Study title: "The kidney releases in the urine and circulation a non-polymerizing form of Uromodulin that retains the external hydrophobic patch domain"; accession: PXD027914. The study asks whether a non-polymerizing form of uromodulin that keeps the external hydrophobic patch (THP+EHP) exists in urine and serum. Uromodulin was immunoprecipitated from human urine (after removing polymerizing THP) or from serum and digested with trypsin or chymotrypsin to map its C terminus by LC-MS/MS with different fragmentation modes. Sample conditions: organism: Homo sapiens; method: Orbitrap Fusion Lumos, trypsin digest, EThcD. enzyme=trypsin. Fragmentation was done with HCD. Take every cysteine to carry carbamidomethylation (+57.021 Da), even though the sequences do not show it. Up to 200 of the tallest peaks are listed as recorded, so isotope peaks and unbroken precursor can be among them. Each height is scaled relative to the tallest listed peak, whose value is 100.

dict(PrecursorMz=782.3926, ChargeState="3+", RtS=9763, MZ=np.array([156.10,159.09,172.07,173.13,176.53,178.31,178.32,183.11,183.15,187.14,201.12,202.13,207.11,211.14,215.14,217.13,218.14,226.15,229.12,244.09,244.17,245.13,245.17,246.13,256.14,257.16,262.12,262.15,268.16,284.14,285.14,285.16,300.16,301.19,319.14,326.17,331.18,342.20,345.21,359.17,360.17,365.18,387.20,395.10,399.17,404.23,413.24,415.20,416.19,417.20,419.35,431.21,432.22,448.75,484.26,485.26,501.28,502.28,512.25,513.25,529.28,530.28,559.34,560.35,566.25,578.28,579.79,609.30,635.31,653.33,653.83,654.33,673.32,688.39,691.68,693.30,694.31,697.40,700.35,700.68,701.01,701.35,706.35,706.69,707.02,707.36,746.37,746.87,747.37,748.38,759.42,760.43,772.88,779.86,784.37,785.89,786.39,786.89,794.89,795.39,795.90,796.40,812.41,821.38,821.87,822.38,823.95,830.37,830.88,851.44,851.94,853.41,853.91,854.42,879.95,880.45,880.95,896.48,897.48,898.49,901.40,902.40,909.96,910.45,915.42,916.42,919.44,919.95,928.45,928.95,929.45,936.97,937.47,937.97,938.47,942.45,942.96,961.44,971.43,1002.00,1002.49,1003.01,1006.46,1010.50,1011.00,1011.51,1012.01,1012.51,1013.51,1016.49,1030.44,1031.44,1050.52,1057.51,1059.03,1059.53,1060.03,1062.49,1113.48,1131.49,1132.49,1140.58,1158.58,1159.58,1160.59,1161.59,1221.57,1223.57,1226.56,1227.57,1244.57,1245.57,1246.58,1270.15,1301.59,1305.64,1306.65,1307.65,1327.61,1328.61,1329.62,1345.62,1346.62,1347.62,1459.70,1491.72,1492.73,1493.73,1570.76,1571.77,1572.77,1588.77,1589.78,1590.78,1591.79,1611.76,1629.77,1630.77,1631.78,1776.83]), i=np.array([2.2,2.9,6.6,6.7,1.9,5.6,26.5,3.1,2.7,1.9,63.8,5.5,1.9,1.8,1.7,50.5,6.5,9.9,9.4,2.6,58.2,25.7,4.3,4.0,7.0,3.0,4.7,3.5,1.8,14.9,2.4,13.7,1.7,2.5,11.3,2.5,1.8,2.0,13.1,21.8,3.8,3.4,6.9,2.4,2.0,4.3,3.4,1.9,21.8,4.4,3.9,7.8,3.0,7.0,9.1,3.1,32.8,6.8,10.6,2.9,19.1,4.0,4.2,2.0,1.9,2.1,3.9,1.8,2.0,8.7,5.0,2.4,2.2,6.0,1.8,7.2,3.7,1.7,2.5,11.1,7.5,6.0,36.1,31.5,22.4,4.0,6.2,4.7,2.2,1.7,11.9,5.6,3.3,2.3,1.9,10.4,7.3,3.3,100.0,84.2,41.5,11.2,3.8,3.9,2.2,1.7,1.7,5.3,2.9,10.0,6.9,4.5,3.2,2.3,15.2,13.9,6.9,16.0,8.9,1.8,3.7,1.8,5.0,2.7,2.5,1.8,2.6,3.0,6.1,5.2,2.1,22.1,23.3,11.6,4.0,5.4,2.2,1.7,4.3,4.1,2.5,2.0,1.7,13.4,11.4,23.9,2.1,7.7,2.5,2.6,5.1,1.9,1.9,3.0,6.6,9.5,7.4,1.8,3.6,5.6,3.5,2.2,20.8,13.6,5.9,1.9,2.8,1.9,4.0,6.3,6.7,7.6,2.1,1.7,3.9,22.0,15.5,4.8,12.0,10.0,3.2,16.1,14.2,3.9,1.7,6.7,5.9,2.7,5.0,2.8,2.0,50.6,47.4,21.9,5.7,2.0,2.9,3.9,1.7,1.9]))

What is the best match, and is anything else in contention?
DIPFNGLPWFFDHAETITPK (confidence 99%)

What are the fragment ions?
* 794.89 = y13++
* 795.39 = y13++ M+1
* 201.12 = a2+
* 244.17 = y2+
* 1588.77 = y13+
* 217.13 = int PF-CO
* 1589.78 = y13+ M+1
* 795.90 = y13++ M+2
* 706.35 = y18+++
* 706.69 = y18+++ M+1
* 245.13 = int PF
* 1011.51 = y9+
* 937.47 = y16++ M+1
* 707.02 = y18+++ M+2
* 936.97 = y16++
* 1305.64 = y11+
* 1590.78 = y13+ M+2
* 359.17 = int PFN
* 416.19 = int PFNG
* 1158.58 = y10+
* 529.28 = int PFNGL
* 896.48 = y8+
* 1306.65 = y11+ M+1
* 879.95 = y15++
* 284.14 = int PW
* 880.45 = y15++ M+1
* 285.16 = int NGL
* 1159.58 = y10+ M+1
* 1010.50 = y17++
* 345.21 = y3+
* 759.42 = y7+
* 937.97 = y16++ M+2
* 1011.00 = y17++ M+1
* 319.14 = int FNG
* 796.40 = y13++ M+3
* 785.89 = y13-H2O++
* 851.44 = y14++
* 226.15 = y2-H2O+
* 1059.53 = y18++ M+1
* 229.12 = b2+
* 897.48 = y8+ M+1
* 653.33 = y11++
* 431.21 = int PWF
* 1012.51 = y9+ M+1
* 1060.03 = y18++ M+2
* 786.39 = y13-H2O++ M+1
* 693.30 = int PWFFD
* 448.75 = y8++
* 256.14 = int PW-CO
* 851.94 = y14++ M+1
* 880.95 = y15++ M+2
* 1491.72 = y12+
* 1059.03 = y18++
* 172.07 = int NG
* 218.14 = int PF-CO M+1
* 746.37 = y12++
* 928.45 = y16-NH3++
* 688.39 = y6+
* 1160.59 = y10+ M+2
* 1492.73 = y12+ M+1
* 1591.79 = y13+ M+3
* 760.43 = y7+ M+1
* 202.13 = a2+ M+1
* 928.95 = y16-NH3++ M+1
* 653.83 = y11++ M+1
* 1570.76 = y13-H2O+
* 1307.65 = y11+ M+2
* 746.87 = y12++ M+1
* 262.12 = int FN
* 417.20 = int PFNG M+1
* 245.17 = y2+ M+1
* 559.34 = y5+
* 530.28 = int PFNGL M+1
* 246.13 = int PF M+1
* 938.47 = y16++ M+3
* 707.36 = y18+++ M+3
* 579.79 = y10++
* 360.17 = int PFN M+1
* 694.31 = int PWFFD M+1
* 413.24 = int TITP
* 786.89 = y13-H2O++ M+2
* 432.22 = int FNGL
* 159.09 = Imm-W
* 1571.77 = y13-H2O+ M+1
* 183.15 = int IP-CO
* 1493.73 = y12+ M+2
* 1013.51 = y9+ M+2
* 326.17 = b3+
* 654.33 = y11++ M+2
* 285.14 = int PW M+1
* 747.37 = y12++ M+2
* 578.28 = int PWFF
* 929.45 = y16-NH3++ M+2
* 560.35 = y5+ M+1
* 1572.77 = y13-H2O+ M+2
* 187.14 = int TI-CO
* 1050.52 = y18-NH3++
* 1161.59 = y10+ M+3
* 898.49 = y8+ M+2
* 211.14 = int IP
* 268.16 = int GLP
* 215.14 = int TI